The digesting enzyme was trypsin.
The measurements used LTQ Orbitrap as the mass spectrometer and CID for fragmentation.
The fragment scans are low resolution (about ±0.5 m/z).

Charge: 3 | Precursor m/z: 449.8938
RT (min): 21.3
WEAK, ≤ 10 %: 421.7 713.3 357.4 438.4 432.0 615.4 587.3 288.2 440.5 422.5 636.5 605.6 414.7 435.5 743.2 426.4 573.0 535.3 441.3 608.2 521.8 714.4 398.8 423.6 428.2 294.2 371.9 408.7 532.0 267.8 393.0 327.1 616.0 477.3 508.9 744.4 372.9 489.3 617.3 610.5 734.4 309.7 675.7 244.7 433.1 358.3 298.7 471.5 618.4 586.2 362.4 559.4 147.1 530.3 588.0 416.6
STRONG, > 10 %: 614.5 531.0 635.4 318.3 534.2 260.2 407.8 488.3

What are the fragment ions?
260.2  a2
267.8  y5^2
288.2  b2
318.3  y6^2
357.4  b5^2
407.8  b6^2
477.3  y4
531.0  y9^2
534.2  y5
535.3  y5 M+1
587.3  y10^2
614.5  b4
615.4  b4 M+1
635.4  y6
636.5  y6 M+1
713.3  b5
714.4  b5 M+1
734.4  y7

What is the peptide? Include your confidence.
C(+71.04)IYYVTGDSKK (prob. 90%)